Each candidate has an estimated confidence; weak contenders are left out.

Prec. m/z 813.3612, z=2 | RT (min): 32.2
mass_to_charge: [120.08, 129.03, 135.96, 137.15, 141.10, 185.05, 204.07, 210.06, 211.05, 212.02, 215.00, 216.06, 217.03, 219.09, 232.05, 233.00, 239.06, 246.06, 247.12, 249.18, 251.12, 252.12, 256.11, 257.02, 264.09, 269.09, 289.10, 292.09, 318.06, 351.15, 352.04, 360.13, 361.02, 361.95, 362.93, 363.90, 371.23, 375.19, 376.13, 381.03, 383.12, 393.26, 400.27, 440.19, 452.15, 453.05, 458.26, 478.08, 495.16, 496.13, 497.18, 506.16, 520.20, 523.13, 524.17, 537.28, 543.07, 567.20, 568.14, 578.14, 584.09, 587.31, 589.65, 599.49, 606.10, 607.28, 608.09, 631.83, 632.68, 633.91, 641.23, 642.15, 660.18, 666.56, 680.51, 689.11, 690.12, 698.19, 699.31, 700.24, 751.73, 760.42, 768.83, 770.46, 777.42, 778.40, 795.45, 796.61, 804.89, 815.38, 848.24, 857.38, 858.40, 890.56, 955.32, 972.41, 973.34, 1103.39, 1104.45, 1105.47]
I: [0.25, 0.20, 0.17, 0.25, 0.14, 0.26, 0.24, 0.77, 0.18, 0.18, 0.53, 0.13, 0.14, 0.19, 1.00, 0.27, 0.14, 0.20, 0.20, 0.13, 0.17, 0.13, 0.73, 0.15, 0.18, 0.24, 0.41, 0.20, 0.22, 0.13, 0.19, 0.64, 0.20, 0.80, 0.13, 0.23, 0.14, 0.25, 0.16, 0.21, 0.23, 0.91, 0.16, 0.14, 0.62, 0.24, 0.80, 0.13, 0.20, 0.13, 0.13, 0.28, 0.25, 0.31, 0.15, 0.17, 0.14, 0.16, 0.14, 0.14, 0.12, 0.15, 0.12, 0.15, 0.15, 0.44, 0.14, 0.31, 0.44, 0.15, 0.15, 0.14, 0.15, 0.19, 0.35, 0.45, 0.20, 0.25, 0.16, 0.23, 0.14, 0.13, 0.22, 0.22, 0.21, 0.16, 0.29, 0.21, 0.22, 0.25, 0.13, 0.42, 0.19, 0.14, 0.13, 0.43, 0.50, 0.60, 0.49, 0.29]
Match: AC(cam)QYMDSYTIHTK(+8) (high)
Mods: carbamidomethylation on C2 and a heavy SILAC label on K13 | Chemical formula: C63[13C]6H104N16[15N]2O23S2 | Monoisotopic mass: 1624.7105 Da | Error: -1.6 ppm | Share of listed intensity explained: 30% | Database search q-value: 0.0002 | Protein: rRNA biogenesis protein RRP5 (RRP5, Q05022) | Protein positions: 1540-1552 | Taxon: Saccharomyces cerevisiae | Order not fixed by the main ion series: A1-C2, T9-I10, T12-K13
Labelled peaks: [(256.11, "y2"), (393.26, "y3"), (607.28, "y5"), (770.46, "y6"), (857.38, "y7"), (972.41, "y8"), (1103.39, "y9"), (232.05, "b2"), (360.13, "b3"), (523.13, "b4"), (239.06, "y2-NH3"), (375.19, "y3-H2O"), (204.07, "a2"), (495.16, "a4"), (506.16, "y4 or b4-NH3"), (135.96, "Y immonium"), (361.02, "b3 13C"), (608.09, "y5 13C"), (858.40, "y7 13C"), (1104.45, "y9 13C")]

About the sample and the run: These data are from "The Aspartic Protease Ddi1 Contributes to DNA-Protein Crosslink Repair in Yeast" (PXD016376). Taxon: Saccharomyces cerevisiae. Chromatin pellets in 8 M urea, reduced/alkylated, Benzonase plus LysC then trypsin digestion, C18 desalting; 50 cm C18 nano-LC (nLC1000) on Orbitrap Fusion, HCD/EThcD fragmentation, ion-trap MS/MS, SILAC quantification. The sample: material: chromatin fraction. Proteolytic enzyme: trypsin. Measured on Orbitrap Fusion (HCD). Low-resolution MS/MS; allow 0.5 m/z on fragment masses.